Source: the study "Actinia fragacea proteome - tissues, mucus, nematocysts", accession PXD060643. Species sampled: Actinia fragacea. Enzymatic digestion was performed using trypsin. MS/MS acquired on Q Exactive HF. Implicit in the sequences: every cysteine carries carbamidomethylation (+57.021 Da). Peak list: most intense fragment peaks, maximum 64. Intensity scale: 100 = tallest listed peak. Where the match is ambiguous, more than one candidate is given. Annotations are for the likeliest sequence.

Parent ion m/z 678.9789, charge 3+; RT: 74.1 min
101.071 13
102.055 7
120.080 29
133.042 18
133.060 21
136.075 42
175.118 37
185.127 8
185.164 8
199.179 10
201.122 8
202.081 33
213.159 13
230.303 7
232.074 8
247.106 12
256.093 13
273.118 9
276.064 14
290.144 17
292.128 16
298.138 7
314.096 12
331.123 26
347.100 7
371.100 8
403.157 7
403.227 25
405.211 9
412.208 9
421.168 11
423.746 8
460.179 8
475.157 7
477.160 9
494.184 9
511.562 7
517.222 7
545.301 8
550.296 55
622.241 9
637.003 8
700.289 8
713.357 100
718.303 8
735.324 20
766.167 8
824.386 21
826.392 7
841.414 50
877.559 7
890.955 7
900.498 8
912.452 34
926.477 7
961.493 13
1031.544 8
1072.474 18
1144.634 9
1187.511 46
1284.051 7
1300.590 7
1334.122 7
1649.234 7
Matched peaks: imm(Q) at 101.071 | imm(E) at 102.055 | imm(F) at 120.080 | imm(C(cam)) at 133.042 | imm(Y) at 136.075 | y1 at 175.118 | b2 at 202.081 | internal-CA at 232.074 | y2-17 at 273.118 | internal-DC at 276.064 | y2 at 290.144 | internal-YQ at 292.128 | b3-17 at 314.096 | b3 at 331.123 | internal-DCA at 347.100 | internal-EYQ-18 at 403.157 | y3 at 403.227 | internal-YQL at 405.211 | y6-18(2+) at 412.208 | internal-EYQ at 421.168 | internal-DCAQ at 475.157 | b4-17 at 477.160 | b4 at 494.184 | y4 at 550.296 | b5 at 622.241 | y5 at 713.357 | b6-17 at 718.303 | b6 at 735.324 | y6-17 at 824.386 | y6 at 841.414 | y7 at 912.452 | y8 at 1072.474 | y9 at 1187.511 | y10 at 1300.590
Peptide: SNEYQLIDCAQYFLDR
ID confidence: 0.99
Monoisotopic mass: 2033.9153 Da | Bonds covered: 14 of 15 | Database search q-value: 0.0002 | Stretches of unproven order: S1-N2